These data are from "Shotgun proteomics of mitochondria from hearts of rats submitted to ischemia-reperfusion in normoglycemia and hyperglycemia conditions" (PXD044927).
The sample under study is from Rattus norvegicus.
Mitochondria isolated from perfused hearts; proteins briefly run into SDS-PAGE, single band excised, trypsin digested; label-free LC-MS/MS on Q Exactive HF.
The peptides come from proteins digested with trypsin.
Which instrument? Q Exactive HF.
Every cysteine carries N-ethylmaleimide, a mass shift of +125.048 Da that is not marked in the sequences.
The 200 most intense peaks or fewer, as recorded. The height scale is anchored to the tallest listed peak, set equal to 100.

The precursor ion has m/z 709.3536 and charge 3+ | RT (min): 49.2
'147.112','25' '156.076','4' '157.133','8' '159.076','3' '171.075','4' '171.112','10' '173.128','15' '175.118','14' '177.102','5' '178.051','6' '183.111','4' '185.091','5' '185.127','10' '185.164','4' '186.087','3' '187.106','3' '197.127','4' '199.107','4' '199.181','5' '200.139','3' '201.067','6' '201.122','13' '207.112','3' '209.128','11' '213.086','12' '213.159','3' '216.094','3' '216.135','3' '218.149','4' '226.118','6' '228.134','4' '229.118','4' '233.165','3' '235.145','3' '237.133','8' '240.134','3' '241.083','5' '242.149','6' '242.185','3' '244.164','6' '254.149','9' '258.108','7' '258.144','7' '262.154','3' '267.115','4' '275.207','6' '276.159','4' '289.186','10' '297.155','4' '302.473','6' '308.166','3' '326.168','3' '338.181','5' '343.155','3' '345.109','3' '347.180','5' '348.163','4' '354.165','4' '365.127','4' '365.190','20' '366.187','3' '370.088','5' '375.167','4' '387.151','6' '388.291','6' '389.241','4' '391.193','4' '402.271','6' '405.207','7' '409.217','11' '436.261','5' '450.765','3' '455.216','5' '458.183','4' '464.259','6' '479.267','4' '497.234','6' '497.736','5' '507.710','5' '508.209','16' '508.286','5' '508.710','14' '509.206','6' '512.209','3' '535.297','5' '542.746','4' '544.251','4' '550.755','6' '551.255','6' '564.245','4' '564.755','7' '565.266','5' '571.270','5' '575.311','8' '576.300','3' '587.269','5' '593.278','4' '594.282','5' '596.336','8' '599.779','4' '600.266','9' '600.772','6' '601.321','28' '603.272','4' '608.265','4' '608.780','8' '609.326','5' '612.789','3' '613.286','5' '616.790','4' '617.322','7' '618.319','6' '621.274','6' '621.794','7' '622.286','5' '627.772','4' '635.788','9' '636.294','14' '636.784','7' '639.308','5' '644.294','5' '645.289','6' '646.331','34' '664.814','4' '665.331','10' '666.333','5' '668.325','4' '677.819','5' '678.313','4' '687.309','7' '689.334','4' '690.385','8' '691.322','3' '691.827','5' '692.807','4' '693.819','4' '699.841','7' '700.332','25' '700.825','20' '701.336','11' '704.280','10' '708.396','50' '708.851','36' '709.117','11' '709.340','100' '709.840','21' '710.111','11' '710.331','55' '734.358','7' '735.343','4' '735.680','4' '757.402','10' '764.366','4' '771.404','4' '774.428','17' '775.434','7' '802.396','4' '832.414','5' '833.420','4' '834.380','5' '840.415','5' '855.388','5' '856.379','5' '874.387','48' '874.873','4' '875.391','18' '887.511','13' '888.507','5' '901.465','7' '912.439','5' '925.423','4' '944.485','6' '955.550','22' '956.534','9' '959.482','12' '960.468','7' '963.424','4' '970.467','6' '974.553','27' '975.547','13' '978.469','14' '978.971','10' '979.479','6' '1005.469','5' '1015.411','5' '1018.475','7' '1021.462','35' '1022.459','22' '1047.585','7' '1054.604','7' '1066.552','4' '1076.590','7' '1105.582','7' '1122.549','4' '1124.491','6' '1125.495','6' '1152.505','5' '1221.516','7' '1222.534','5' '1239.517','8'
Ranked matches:
* AVSERDTDFMSLQEELKK: very strong, 99%
Bonds covered: 10 of 17
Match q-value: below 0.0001
Species: Rattus norvegicus
Order taken from the database: A1-V2, E4-D8, Q13-E15
Fragment ions:
- 147.112: y1
- 275.207: y2
- 388.291: y3
- 774.428: y6
- 887.511: y7
- 974.553: y8
- 1105.582: y9
- 978.469: y16 2+
- 171.112: b2
- 258.144: b3
- 874.387: b8
- 1021.462: b9
- 1152.505: b10
- 1239.517: b11
- 757.402: y6-NH3
- 956.534: y8-H2O
- 479.267: y8-NH3 2+
- 240.134: b3-H2O
- 856.379: b8-H2O
- 1221.516: b11-H2O
- 387.151: internal QEE
- 775.434: y6 iso1
- 875.391: b8 iso1
- 888.507: y7 iso1
- 978.971: y16 2+ iso1
- 979.479: y16 2+ iso2
- 1022.459: b9 iso1